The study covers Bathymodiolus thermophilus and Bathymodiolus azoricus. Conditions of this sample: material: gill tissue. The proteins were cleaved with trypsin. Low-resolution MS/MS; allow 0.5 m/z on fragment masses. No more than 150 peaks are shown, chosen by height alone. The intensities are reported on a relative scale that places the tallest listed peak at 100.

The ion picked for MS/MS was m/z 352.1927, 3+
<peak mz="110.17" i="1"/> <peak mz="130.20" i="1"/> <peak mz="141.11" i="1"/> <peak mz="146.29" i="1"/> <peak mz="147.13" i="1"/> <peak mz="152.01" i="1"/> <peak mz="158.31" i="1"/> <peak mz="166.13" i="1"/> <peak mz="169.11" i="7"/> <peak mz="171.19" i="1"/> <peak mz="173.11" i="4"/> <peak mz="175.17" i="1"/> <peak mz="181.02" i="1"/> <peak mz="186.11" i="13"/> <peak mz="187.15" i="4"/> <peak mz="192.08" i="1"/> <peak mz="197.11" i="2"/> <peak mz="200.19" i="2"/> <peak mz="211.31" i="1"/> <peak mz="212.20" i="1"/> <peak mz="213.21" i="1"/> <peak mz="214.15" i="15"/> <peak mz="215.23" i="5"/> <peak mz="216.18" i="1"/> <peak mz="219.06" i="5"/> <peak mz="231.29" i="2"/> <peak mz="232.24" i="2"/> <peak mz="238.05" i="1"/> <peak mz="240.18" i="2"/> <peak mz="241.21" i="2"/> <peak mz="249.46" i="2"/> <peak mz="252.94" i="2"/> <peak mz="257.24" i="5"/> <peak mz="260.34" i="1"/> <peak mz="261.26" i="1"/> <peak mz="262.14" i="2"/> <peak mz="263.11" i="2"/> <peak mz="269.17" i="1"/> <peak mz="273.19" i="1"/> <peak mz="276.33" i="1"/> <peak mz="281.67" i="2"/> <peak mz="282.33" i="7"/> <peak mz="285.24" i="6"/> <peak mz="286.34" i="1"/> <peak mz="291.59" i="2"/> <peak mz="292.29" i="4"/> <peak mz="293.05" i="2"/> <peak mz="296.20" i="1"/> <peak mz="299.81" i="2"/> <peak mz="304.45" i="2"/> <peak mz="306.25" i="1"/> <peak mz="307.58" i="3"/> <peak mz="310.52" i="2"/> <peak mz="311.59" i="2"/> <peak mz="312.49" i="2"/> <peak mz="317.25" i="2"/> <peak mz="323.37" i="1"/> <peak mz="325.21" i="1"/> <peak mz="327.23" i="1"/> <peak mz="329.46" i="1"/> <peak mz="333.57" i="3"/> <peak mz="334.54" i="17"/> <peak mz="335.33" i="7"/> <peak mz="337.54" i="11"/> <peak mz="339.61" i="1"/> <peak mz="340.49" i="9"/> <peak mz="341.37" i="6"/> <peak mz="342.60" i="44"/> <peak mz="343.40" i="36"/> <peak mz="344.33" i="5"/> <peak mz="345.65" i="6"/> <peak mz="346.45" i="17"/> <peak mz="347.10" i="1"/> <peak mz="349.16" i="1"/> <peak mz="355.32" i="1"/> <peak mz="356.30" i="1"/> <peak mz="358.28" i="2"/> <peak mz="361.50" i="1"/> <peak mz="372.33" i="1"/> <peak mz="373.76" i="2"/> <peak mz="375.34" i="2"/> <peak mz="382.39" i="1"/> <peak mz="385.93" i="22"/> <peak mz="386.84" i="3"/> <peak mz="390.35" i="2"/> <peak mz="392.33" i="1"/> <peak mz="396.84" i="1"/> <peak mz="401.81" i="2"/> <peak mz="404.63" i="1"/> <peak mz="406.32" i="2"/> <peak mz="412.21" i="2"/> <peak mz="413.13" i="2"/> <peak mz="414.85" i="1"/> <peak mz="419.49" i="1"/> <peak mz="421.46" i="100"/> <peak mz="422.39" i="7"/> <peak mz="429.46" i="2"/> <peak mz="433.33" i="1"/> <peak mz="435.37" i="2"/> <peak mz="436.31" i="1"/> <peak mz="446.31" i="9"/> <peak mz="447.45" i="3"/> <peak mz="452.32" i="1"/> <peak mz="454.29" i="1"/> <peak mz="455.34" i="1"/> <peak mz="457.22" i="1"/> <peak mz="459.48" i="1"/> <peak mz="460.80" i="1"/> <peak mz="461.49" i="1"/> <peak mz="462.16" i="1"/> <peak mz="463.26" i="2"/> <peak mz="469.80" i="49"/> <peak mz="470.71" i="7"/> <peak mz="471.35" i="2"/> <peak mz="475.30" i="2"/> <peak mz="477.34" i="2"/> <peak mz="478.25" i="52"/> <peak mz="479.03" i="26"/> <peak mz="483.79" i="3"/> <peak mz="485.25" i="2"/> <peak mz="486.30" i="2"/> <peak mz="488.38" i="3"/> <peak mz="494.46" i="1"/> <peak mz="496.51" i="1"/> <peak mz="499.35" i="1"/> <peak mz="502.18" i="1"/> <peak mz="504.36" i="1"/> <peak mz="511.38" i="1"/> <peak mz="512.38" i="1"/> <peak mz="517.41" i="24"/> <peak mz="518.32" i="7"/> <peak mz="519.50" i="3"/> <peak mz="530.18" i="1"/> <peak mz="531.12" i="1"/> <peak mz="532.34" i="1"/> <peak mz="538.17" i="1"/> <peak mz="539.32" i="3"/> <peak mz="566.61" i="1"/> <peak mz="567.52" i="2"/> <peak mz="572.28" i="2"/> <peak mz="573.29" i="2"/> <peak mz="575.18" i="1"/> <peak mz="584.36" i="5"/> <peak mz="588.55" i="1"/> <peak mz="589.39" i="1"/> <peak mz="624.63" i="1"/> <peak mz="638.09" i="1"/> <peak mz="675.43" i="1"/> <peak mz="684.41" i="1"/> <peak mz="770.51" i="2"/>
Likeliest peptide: VNASVSNHVK (prob. 0.98)
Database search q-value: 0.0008 | Observed mass: 1053.556 Da
What each peak is:
186.11,a2
197.11,b2-NH3
214.15,b2
257.24,a3
285.24,b3
342.60,y6 2+
346.45,precursor-H2O 3+
385.93,y7 2+
421.46,y8 2+
478.25,y9 2+
584.36,y5